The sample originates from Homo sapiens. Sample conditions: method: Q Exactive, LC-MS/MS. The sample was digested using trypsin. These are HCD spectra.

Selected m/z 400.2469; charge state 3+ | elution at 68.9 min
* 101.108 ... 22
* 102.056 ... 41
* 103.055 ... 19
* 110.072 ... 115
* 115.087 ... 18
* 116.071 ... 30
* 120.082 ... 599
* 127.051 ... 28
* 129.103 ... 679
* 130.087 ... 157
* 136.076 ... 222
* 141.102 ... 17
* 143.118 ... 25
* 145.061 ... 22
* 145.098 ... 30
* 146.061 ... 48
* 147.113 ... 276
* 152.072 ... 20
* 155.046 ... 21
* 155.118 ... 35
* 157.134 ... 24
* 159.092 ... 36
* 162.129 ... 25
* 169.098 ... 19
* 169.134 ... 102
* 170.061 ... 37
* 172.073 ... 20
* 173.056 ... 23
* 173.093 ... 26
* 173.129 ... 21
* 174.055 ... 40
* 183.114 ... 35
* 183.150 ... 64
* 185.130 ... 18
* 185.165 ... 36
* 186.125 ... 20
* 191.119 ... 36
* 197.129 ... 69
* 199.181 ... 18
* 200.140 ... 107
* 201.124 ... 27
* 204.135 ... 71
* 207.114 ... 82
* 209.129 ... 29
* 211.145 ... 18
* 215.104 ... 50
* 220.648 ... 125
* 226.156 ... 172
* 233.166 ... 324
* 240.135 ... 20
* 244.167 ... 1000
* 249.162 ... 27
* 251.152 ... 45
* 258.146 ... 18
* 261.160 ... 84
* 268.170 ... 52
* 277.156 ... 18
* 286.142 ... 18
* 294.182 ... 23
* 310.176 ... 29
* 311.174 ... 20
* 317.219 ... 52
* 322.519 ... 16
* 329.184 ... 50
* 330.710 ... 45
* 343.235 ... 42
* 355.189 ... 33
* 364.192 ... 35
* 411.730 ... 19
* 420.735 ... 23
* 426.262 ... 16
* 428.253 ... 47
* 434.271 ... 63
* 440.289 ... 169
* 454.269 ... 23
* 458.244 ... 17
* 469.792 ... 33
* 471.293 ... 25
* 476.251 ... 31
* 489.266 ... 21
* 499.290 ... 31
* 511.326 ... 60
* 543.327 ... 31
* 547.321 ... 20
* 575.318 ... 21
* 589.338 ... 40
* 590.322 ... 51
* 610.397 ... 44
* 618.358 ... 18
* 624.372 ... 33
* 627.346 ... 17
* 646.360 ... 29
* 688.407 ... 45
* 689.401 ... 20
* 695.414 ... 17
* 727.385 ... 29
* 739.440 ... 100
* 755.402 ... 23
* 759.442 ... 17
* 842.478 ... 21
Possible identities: {"LFAKEVAPVPK": 0.99}
Formula: C58H95N13O14
Monoisotopic mass: 1197.7121 Da
Source protein: Nicotinate-nucleotide pyrophosphorylase [carboxylating] (QPRT, Q15274)
Location: 285-295
Species: Homo sapiens
Ion assignments: y2 (244.167), y1-H2O (129.103), imm. F (120.082), a2 (233.166), y1 (147.113), y2-H2O (226.156), y4 (440.289), y1-NH3 (130.087), y4 2+ (220.648), int. AK (200.140), int. PV-CO (169.134), y7 (739.440), b2 (261.160), int. PV (197.129), y8 2+ (434.271), y5 (511.326), int. AKE (329.184), int. AKEV (428.253), b6 (688.407), y6 (610.397), y3 (343.235), imm. E (102.056), b5 (589.338), y9 2+ (469.792), y10 2+ (543.327), int. FAKE (476.251), int. PVP (294.182), imm. K (101.108), int. AKE-H2O (311.174), int. KE-H2O (240.135), int. AP (169.098), int. KE (258.146), int. AP-CO (141.102), b7 (759.442)